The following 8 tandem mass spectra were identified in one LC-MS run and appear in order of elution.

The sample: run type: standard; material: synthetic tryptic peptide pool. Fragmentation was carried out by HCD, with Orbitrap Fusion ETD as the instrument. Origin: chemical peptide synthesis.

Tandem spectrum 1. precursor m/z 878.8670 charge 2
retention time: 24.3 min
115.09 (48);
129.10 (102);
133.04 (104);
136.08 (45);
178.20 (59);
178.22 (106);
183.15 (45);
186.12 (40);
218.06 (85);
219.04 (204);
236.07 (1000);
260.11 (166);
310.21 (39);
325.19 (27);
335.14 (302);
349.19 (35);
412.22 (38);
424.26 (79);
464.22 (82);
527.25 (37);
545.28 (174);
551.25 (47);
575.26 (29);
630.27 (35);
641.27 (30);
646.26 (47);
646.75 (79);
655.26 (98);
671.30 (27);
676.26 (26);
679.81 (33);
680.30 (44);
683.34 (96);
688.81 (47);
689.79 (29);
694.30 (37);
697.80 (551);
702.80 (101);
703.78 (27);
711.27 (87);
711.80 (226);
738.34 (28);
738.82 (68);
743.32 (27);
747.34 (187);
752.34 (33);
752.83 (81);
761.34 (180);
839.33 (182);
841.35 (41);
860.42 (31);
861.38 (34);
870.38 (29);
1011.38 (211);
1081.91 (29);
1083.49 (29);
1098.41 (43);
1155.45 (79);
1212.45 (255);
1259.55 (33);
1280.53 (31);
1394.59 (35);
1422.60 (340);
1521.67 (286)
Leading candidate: YGKDSC(cam)QGDSGGPLVC(cam)G
ID confidence: 99%
Competing matches: none
Mods: carbamidomethylation on C6 and carbamidomethylation on C16
Bonds covered: 14 of 16
Explained peaks:
115.09 (48) [unassigned];
129.10 (102) [unassigned];
133.04 (104) [Imm-C(cam)];
136.08 (45) [Imm-Y];
178.20 (59) [unassigned];
178.22 (106) [unassigned];
183.15 (45) [unassigned];
186.12 (40) [internal GK];
218.06 (85) [y2-H2O];
219.04 (204) [unassigned];
236.07 (1000) [y2];
260.11 (166) [internal VC(cam)];
310.21 (39) [internal PLV];
325.19 (27) [internal GGPL];
335.14 (302) [y3];
349.19 (35) [b3];
412.22 (38) [unassigned];
424.26 (79) [unassigned];
464.22 (82) [b4];
527.25 (37) [unassigned];
545.28 (174) [y5];
551.25 (47) [b5];
575.26 (29) [unassigned];
630.27 (35) [unassigned];
641.27 (30) [unassigned];
646.26 (47) [b13-H2O++];
646.75 (79) [b13-NH3++];
655.26 (98) [b13++];
671.30 (27) [unassigned];
676.26 (26) [unassigned];
679.81 (33) [unassigned];
680.30 (44) [unassigned];
683.34 (96) [unassigned];
688.81 (47) [unassigned];
689.79 (29) [unassigned];
694.30 (37) [unassigned];
697.80 (551) [unassigned];
702.80 (101) [b14-H2O++];
703.78 (27) [unassigned];
711.27 (87) [b6];
711.80 (226) [b14++];
738.34 (28) [unassigned];
738.82 (68) [unassigned];
743.32 (27) [unassigned];
747.34 (187) [unassigned];
752.34 (33) [b15-H2O++];
752.83 (81) [b15-NH3++];
761.34 (180) [b15++];
839.33 (182) [b7];
841.35 (41) [b16++];
860.42 (31) [unassigned];
861.38 (34) [y9];
870.38 (29) [unassigned];
1011.38 (211) [b9];
1081.91 (29) [unassigned];
1083.49 (29) [unassigned];
1098.41 (43) [b10];
1155.45 (79) [b11];
1212.45 (255) [b12];
1259.55 (33) [unassigned];
1280.53 (31) [unassigned];
1394.59 (35) [a14];
1422.60 (340) [b14];
1521.67 (286) [b15]

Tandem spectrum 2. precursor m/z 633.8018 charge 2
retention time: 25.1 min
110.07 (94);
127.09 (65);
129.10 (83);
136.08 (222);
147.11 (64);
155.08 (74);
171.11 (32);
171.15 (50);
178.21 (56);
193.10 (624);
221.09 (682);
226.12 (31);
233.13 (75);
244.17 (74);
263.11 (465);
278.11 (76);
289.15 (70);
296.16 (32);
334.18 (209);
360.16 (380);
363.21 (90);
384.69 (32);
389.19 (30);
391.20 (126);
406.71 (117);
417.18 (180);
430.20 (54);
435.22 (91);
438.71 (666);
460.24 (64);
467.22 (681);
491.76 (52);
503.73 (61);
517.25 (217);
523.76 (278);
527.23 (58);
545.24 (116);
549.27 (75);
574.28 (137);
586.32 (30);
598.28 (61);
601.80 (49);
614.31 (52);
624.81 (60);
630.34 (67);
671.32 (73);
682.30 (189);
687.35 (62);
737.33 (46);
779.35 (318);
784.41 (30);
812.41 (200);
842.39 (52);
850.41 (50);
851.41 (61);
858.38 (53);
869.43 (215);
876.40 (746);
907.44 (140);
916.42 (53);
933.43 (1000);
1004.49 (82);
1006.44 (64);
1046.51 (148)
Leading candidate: GYLGPPHQGPPM(ox)
ID confidence: 99%
Competing matches: none
Mods: oxidation on M12
Bonds covered: 9 of 11
Explained peaks:
110.07 (94) [Imm-H];
127.09 (65) [internal GP-CO];
129.10 (83) [unassigned];
136.08 (222) [Imm-Y];
147.11 (64) [unassigned];
155.08 (74) [internal GP];
171.11 (32) [internal LG];
171.15 (50) [unassigned];
178.21 (56) [unassigned];
193.10 (624) [a2];
221.09 (682) [b2];
226.12 (31) [unassigned];
233.13 (75) [unassigned];
244.17 (74) [unassigned];
263.11 (465) [y2];
278.11 (76) [unassigned];
289.15 (70) [unassigned];
296.16 (32) [y3-CH4SO];
334.18 (209) [b3];
360.16 (380) [y3];
363.21 (90) [a4];
384.69 (32) [unassigned];
389.19 (30) [internal GPPH];
391.20 (126) [b4];
406.71 (117) [y8-CH4SO++];
417.18 (180) [y4];
430.20 (54) [y8-NH3++];
435.22 (91) [y9-CH4SO++];
438.71 (666) [y8++];
460.24 (64) [unassigned];
467.22 (681) [y9++];
491.76 (52) [y10-CH4SO++];
503.73 (61) [unassigned];
517.25 (217) [internal PPHQG];
523.76 (278) [y10++];
527.23 (58) [unassigned];
545.24 (116) [y5];
549.27 (75) [unassigned];
574.28 (137) [unassigned];
586.32 (30) [unassigned];
598.28 (61) [unassigned];
601.80 (49) [precursor-CH4SO++];
614.31 (52) [unassigned];
624.81 (60) [unassigned];
630.34 (67) [unassigned];
671.32 (73) [unassigned];
682.30 (189) [y6];
687.35 (62) [unassigned];
737.33 (46) [unassigned];
779.35 (318) [y7];
784.41 (30) [unassigned];
812.41 (200) [y8-CH4SO];
842.39 (52) [unassigned];
850.41 (50) [b8];
851.41 (61) [unassigned];
858.38 (53) [unassigned];
869.43 (215) [y9-CH4SO];
876.40 (746) [y8];
907.44 (140) [b9];
916.42 (53) [unassigned];
933.43 (1000) [y9];
1004.49 (82) [b10];
1006.44 (64) [unassigned];
1046.51 (148) [y10]

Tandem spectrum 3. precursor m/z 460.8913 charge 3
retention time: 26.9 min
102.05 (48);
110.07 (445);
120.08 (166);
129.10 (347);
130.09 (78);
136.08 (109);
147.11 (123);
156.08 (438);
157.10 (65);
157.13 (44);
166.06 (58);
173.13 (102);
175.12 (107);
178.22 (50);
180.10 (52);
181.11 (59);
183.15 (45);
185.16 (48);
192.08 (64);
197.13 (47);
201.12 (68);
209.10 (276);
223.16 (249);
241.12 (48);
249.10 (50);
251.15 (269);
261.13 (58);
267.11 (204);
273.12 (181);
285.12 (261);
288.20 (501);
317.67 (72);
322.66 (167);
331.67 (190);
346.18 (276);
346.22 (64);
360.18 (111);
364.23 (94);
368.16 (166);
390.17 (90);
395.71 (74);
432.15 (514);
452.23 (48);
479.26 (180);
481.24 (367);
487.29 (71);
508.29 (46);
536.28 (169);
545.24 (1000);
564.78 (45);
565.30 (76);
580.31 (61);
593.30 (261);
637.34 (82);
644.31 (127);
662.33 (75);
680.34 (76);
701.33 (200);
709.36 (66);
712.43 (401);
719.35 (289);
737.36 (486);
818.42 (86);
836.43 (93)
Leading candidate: HILDGGSGVIM(ox)EH
ID confidence: 99%
Competing matches: none
Mods: oxidation on M11
Bonds covered: 11 of 12
Explained peaks:
102.05 (48) [Imm-E];
110.07 (445) [Imm-H];
120.08 (166) [unassigned];
129.10 (347) [internal GV-CO];
130.09 (78) [unassigned];
136.08 (109) [unassigned];
147.11 (123) [unassigned];
156.08 (438) [y1];
157.10 (65) [internal GV];
157.13 (44) [unassigned];
166.06 (58) [unassigned];
173.13 (102) [unassigned];
175.12 (107) [unassigned];
178.22 (50) [unassigned];
180.10 (52) [unassigned];
181.11 (59) [unassigned];
183.15 (45) [unassigned];
185.16 (48) [unassigned];
192.08 (64) [unassigned];
197.13 (47) [unassigned];
201.12 (68) [unassigned];
209.10 (276) [unassigned];
223.16 (249) [a2];
241.12 (48) [y4-CH4SO++];
249.10 (50) [unassigned];
251.15 (269) [b2];
261.13 (58) [internal IM(ox)];
267.11 (204) [y2-H2O];
273.12 (181) [y4++];
285.12 (261) [y2];
288.20 (501) [unassigned];
317.67 (72) [unassigned];
322.66 (167) [y5++];
331.67 (190) [b7-H2O++];
346.18 (276) [unassigned];
346.22 (64) [b3-H2O];
360.18 (111) [b8-H2O++];
364.23 (94) [b3];
368.16 (166) [y3-CH4SO];
390.17 (90) [internal IM(ox)E];
395.71 (74) [unassigned];
432.15 (514) [y3];
452.23 (48) [unassigned];
479.26 (180) [b4];
481.24 (367) [y4-CH4SO];
487.29 (71) [unassigned];
508.29 (46) [a5];
536.28 (169) [b5];
545.24 (1000) [y4];
564.78 (45) [unassigned];
565.30 (76) [a6];
580.31 (61) [y5-CH4SO];
593.30 (261) [b6];
637.34 (82) [y6-CH4SO];
644.31 (127) [y5];
662.33 (75) [b7-H2O];
680.34 (76) [b7];
701.33 (200) [y6];
709.36 (66) [a8];
712.43 (401) [unassigned];
719.35 (289) [b8-H2O];
737.36 (486) [b8];
818.42 (86) [b9-H2O];
836.43 (93) [b9]

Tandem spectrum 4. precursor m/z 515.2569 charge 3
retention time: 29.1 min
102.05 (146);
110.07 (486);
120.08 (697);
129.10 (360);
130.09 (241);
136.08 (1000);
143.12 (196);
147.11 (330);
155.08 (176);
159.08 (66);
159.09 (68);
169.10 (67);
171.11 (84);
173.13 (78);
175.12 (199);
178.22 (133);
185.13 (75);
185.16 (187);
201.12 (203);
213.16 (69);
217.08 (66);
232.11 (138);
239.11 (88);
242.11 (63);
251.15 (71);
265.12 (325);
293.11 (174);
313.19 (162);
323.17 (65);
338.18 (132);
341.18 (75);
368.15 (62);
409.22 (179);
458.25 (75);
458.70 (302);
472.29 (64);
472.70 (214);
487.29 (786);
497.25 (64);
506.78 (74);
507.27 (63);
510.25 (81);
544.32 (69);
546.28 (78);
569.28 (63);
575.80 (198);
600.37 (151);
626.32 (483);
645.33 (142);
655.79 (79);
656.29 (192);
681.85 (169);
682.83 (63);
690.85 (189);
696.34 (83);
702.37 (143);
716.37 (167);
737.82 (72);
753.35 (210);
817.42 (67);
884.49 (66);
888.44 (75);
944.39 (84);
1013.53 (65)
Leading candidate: YETHEFHLPSGVK
ID confidence: 99%
Competing matches: none
Mods: none
Bonds covered: 8 of 12
Explained peaks:
102.05 (146) [Imm-E];
110.07 (486) [Imm-H];
120.08 (697) [Imm-F];
129.10 (360) [y1-H2O];
130.09 (241) [y1-NH3];
136.08 (1000) [Imm-Y];
143.12 (196) [unassigned];
147.11 (330) [y1];
155.08 (176) [unassigned];
159.08 (66) [unassigned];
159.09 (68) [unassigned];
169.10 (67) [unassigned];
171.11 (84) [unassigned];
173.13 (78) [unassigned];
175.12 (199) [unassigned];
178.22 (133) [unassigned];
185.13 (75) [unassigned];
185.16 (187) [unassigned];
201.12 (203) [unassigned];
213.16 (69) [unassigned];
217.08 (66) [unassigned];
232.11 (138) [unassigned];
239.11 (88) [internal TH];
242.11 (63) [internal PSG];
251.15 (71) [internal HL];
265.12 (325) [a2];
293.11 (174) [b2];
313.19 (162) [unassigned];
323.17 (65) [unassigned];
338.18 (132) [unassigned];
341.18 (75) [internal PSGV];
368.15 (62) [internal ETH];
409.22 (179) [unassigned];
458.25 (75) [unassigned];
458.70 (302) [unassigned];
472.29 (64) [unassigned];
472.70 (214) [b7++];
487.29 (786) [y5];
497.25 (64) [unassigned];
506.78 (74) [unassigned];
507.27 (63) [y9++];
510.25 (81) [unassigned];
544.32 (69) [unassigned];
546.28 (78) [unassigned];
569.28 (63) [unassigned];
575.80 (198) [y10++];
600.37 (151) [y6];
626.32 (483) [y11++];
645.33 (142) [unassigned];
655.79 (79) [unassigned];
656.29 (192) [unassigned];
681.85 (169) [y12-H2O++];
682.83 (63) [unassigned];
690.85 (189) [y12++];
696.34 (83) [unassigned];
702.37 (143) [unassigned];
716.37 (167) [unassigned];
737.82 (72) [unassigned];
753.35 (210) [unassigned];
817.42 (67) [unassigned];
884.49 (66) [y8];
888.44 (75) [unassigned];
944.39 (84) [b7];
1013.53 (65) [y9]

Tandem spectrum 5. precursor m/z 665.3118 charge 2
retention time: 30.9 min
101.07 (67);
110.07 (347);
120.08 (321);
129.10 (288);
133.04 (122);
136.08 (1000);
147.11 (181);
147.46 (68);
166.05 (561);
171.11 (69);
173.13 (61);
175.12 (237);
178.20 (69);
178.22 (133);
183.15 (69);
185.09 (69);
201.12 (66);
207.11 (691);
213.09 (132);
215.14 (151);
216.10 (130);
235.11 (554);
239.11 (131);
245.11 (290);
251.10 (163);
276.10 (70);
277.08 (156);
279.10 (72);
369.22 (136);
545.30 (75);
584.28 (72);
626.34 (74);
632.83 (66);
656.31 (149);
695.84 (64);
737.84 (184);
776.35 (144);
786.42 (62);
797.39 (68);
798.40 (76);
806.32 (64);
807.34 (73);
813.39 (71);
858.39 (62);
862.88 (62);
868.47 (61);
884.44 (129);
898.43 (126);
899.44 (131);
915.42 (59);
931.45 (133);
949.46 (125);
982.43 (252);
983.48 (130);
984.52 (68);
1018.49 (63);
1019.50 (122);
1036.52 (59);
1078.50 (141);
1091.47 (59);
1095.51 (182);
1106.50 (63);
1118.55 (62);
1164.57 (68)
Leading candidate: AYLTIHSYSQM(ox)
ID confidence: 99%
Competing matches: none
Mods: oxidation on M11
Bonds covered: 4 of 10
Explained peaks:
101.07 (67) [Imm-Q];
110.07 (347) [Imm-H];
120.08 (321) [unassigned];
129.10 (288) [unassigned];
133.04 (122) [unassigned];
136.08 (1000) [Imm-Y];
147.11 (181) [unassigned];
147.46 (68) [unassigned];
166.05 (561) [y1];
171.11 (69) [unassigned];
173.13 (61) [unassigned];
175.12 (237) [unassigned];
178.20 (69) [unassigned];
178.22 (133) [unassigned];
183.15 (69) [unassigned];
185.09 (69) [unassigned];
201.12 (66) [unassigned];
207.11 (691) [a2];
213.09 (132) [unassigned];
215.14 (151) [internal LT];
216.10 (130) [internal SQ];
235.11 (554) [b2];
239.11 (131) [unassigned];
245.11 (290) [unassigned];
251.10 (163) [internal SY];
276.10 (70) [y2-H2O];
277.08 (156) [y2-NH3];
279.10 (72) [unassigned];
369.22 (136) [unassigned];
545.30 (75) [unassigned];
584.28 (72) [unassigned];
626.34 (74) [unassigned];
632.83 (66) [unassigned];
656.31 (149) [unassigned];
695.84 (64) [unassigned];
737.84 (184) [unassigned];
776.35 (144) [unassigned];
786.42 (62) [b7];
797.39 (68) [unassigned];
798.40 (76) [unassigned];
806.32 (64) [unassigned];
807.34 (73) [unassigned];
813.39 (71) [unassigned];
858.39 (62) [unassigned];
862.88 (62) [unassigned];
868.47 (61) [unassigned];
884.44 (129) [unassigned];
898.43 (126) [unassigned];
899.44 (131) [unassigned];
915.42 (59) [unassigned];
931.45 (133) [unassigned];
949.46 (125) [unassigned];
982.43 (252) [y8];
983.48 (130) [unassigned];
984.52 (68) [unassigned];
1018.49 (63) [b9-H2O];
1019.50 (122) [unassigned];
1036.52 (59) [unassigned];
1078.50 (141) [unassigned];
1091.47 (59) [unassigned];
1095.51 (182) [y9];
1106.50 (63) [unassigned];
1118.55 (62) [unassigned];
1164.57 (68) [b10]

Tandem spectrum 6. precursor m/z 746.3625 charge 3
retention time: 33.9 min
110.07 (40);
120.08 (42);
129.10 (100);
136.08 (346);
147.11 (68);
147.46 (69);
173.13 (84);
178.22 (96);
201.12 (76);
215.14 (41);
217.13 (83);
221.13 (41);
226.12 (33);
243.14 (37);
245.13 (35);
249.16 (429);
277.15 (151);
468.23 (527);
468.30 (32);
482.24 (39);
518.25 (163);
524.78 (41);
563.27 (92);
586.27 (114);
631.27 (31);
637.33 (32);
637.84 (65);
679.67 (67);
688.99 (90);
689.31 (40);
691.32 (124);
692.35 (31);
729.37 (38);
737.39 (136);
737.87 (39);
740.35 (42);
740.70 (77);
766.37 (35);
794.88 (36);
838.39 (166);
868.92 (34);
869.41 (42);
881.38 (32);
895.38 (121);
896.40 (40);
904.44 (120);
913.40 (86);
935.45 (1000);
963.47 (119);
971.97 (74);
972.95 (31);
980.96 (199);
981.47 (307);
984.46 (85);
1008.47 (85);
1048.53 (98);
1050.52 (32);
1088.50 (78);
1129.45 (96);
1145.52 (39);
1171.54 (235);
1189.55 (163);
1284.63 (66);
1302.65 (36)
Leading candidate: YINSDLHSSATIPFQEEGTK
ID confidence: 90%
Competing matches: none
Mods: none
Bonds covered: 9 of 19
Explained peaks:
110.07 (40) [Imm-H];
120.08 (42) [Imm-F];
129.10 (100) [y1-H2O];
136.08 (346) [Imm-Y];
147.11 (68) [y1];
147.46 (69) [unassigned];
173.13 (84) [unassigned];
178.22 (96) [unassigned];
201.12 (76) [unassigned];
215.14 (41) [internal TI];
217.13 (83) [internal PF-CO];
221.13 (41) [unassigned];
226.12 (33) [unassigned];
243.14 (37) [unassigned];
245.13 (35) [internal PF];
249.16 (429) [a2];
277.15 (151) [b2];
468.23 (527) [y8++];
468.30 (32) [unassigned];
482.24 (39) [unassigned];
518.25 (163) [unassigned];
524.78 (41) [y9++];
563.27 (92) [y5];
586.27 (114) [b11-H2O++];
631.27 (31) [internal PFQEE];
637.33 (32) [unassigned];
637.84 (65) [unassigned];
679.67 (67) [unassigned];
688.99 (90) [unassigned];
689.31 (40) [b6-NH3];
691.32 (124) [y6];
692.35 (31) [unassigned];
729.37 (38) [unassigned];
737.39 (136) [unassigned];
737.87 (39) [unassigned];
740.35 (42) [precursor-H2O+++];
740.70 (77) [precursor-H2O+++ isotope];
766.37 (35) [y14++];
794.88 (36) [unassigned];
838.39 (166) [y7];
868.92 (34) [unassigned];
869.41 (42) [unassigned];
881.38 (32) [unassigned];
895.38 (121) [unassigned];
896.40 (40) [unassigned];
904.44 (120) [unassigned];
913.40 (86) [b8-NH3];
935.45 (1000) [y8];
963.47 (119) [unassigned];
971.97 (74) [y18-H2O++];
972.95 (31) [unassigned];
980.96 (199) [y18++];
981.47 (307) [y18++ isotope];
984.46 (85) [unassigned];
1008.47 (85) [unassigned];
1048.53 (98) [y9];
1050.52 (32) [unassigned];
1088.50 (78) [b10];
1129.45 (96) [unassigned];
1145.52 (39) [unassigned];
1171.54 (235) [b11-H2O];
1189.55 (163) [b11];
1284.63 (66) [b12-H2O];
1302.65 (36) [unassigned]

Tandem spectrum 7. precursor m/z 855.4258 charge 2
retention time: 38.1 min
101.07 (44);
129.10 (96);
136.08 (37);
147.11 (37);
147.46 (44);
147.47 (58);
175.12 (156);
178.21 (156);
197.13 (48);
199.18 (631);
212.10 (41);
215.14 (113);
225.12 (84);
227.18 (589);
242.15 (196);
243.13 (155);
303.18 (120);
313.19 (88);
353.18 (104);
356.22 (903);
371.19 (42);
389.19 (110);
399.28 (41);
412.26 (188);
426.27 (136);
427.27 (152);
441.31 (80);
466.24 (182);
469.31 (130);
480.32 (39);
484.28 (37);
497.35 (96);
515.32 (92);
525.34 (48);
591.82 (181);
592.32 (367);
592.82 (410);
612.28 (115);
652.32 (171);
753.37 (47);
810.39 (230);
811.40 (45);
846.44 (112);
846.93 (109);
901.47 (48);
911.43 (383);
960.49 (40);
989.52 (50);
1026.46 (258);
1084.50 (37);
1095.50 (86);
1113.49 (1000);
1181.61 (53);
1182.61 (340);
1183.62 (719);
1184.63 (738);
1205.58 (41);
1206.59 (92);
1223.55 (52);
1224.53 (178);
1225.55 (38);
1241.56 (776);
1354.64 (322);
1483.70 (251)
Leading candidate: LIEIQSDTGTWYQR
ID confidence: 99%
Competing matches: none
Mods: none
Bonds covered: 12 of 13
Explained peaks:
101.07 (44) [Imm-Q];
129.10 (96) [unassigned];
136.08 (37) [Imm-Y];
147.11 (37) [unassigned];
147.46 (44) [unassigned];
147.47 (58) [unassigned];
175.12 (156) [y1];
178.21 (156) [unassigned];
197.13 (48) [unassigned];
199.18 (631) [a2];
212.10 (41) [unassigned];
215.14 (113) [internal IE-CO];
225.12 (84) [internal IE-H2O];
227.18 (589) [b2];
242.15 (196) [internal IQ];
243.13 (155) [internal IE];
303.18 (120) [y2];
313.19 (88) [unassigned];
353.18 (104) [internal EIQ-H2O];
356.22 (903) [b3];
371.19 (42) [internal EIQ];
389.19 (110) [unassigned];
399.28 (41) [unassigned];
412.26 (188) [unassigned];
426.27 (136) [unassigned];
427.27 (152) [unassigned];
441.31 (80) [a4];
466.24 (182) [y3];
469.31 (130) [b4];
480.32 (39) [unassigned];
484.28 (37) [internal IEIQ];
497.35 (96) [unassigned];
515.32 (92) [unassigned];
525.34 (48) [unassigned];
591.82 (181) [unassigned];
592.32 (367) [unassigned];
592.82 (410) [unassigned];
612.28 (115) [y10-H2O++];
652.32 (171) [y4];
753.37 (47) [y5];
810.39 (230) [y6];
811.40 (45) [y6 isotope];
846.44 (112) [precursor-H2O++];
846.93 (109) [precursor-NH3++];
901.47 (48) [unassigned];
911.43 (383) [y7];
960.49 (40) [unassigned];
989.52 (50) [unassigned];
1026.46 (258) [y8];
1084.50 (37) [unassigned];
1095.50 (86) [y9-H2O];
1113.49 (1000) [y9];
1181.61 (53) [unassigned];
1182.61 (340) [unassigned];
1183.62 (719) [unassigned];
1184.63 (738) [unassigned];
1205.58 (41) [unassigned];
1206.59 (92) [unassigned];
1223.55 (52) [y10-H2O];
1224.53 (178) [y10-NH3];
1225.55 (38) [y10-NH3 isotope];
1241.56 (776) [y10];
1354.64 (322) [y11];
1483.70 (251) [y12]

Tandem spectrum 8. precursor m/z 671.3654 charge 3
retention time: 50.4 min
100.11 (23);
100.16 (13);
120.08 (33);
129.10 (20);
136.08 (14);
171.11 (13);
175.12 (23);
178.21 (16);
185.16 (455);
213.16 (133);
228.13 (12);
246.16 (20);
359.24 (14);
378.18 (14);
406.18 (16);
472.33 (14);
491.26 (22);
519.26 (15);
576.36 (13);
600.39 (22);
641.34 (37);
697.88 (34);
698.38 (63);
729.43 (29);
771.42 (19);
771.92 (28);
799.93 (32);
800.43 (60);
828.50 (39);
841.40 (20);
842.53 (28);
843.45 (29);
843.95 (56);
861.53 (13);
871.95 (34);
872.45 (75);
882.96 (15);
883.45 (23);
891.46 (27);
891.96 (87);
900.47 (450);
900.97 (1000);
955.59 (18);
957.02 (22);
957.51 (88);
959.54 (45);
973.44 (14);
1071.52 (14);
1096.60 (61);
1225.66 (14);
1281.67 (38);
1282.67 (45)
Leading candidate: VIGGSGFLGQHMVEQLLAR
ID confidence: 99%
Competing matches: none
Mods: none
Bonds covered: 17 of 18
Explained peaks:
100.11 (23) [unassigned];
100.16 (13) [unassigned];
120.08 (33) [Imm-F];
129.10 (20) [unassigned];
136.08 (14) [unassigned];
171.11 (13) [internal IG];
175.12 (23) [y1];
178.21 (16) [unassigned];
185.16 (455) [a2];
213.16 (133) [b2];
228.13 (12) [internal IGG];
246.16 (20) [y2];
359.24 (14) [y3];
378.18 (14) [unassigned];
406.18 (16) [unassigned];
472.33 (14) [y4];
491.26 (22) [unassigned];
519.26 (15) [unassigned];
576.36 (13) [unassigned];
600.39 (22) [y5];
641.34 (37) [y11++];
697.88 (34) [y12++];
698.38 (63) [unassigned];
729.43 (29) [y6];
771.42 (19) [y13++];
771.92 (28) [y13++ isotope];
799.93 (32) [y14++];
800.43 (60) [y14++ isotope];
828.50 (39) [y7];
841.40 (20) [unassigned];
842.53 (28) [unassigned];
843.45 (29) [y15++];
843.95 (56) [y15++ isotope];
861.53 (13) [unassigned];
871.95 (34) [y16++];
872.45 (75) [unassigned];
882.96 (15) [unassigned];
883.45 (23) [unassigned];
891.46 (27) [y17-H2O++];
891.96 (87) [y17-NH3++];
900.47 (450) [y17++];
900.97 (1000) [unassigned];
955.59 (18) [unassigned];
957.02 (22) [y18++];
957.51 (88) [unassigned];
959.54 (45) [y8];
973.44 (14) [unassigned];
1071.52 (14) [unassigned];
1096.60 (61) [y9];
1225.66 (14) [unassigned];
1281.67 (38) [y11];
1282.67 (45) [y11 isotope]